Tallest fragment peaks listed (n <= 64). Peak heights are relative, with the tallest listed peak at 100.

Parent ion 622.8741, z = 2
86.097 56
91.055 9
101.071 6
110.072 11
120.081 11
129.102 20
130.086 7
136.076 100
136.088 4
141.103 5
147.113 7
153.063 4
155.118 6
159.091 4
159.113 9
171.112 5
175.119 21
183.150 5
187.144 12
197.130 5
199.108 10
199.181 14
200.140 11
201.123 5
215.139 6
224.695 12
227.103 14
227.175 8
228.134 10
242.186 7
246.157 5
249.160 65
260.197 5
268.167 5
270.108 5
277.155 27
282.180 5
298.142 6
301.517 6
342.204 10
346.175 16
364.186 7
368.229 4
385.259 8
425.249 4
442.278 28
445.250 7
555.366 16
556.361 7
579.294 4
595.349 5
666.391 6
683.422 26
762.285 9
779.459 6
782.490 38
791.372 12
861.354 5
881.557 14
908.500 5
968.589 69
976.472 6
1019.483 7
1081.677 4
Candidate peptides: {"YLSVVQIGPIR": 0.99}
Theoretical neutral mass: 1243.7289 Da
Mass error: +3.8 ppm
Explained intensity: 65%
Bond coverage: 9 of 10
Protein match: Putative cytochrome P450 (cyp0879, Q70AS1)
Precursor neutral mass: 1243.734 Da
Order not fixed by the main ion series: P9-I10
Identified fragments:
ion	m/z
y1	175.12
y3	385.26
y4	442.28
y5	555.37
y6	683.42
y7	782.49
y8	881.56
y9	968.59
y10	1081.68
b2	277.16
b3	364.19
y3-17	368.23
y4-17	425.25
y6-17	666.39
b3-18	346.18
b4-18	445.25
a2	249.16
int(IG)	171.11
int(VQ-28)	200.14
int(LS)	201.12
int(VQ)	228.13
int(IGP)	268.17
L/I immonium	86.10
Q immonium	101.07
Y immonium	136.08

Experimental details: In terms of species, the sample is from Streptomyces peucetius subsp. caesius. The sample was digested using trypsin. Acquisition: HCD on Q Exactive HF.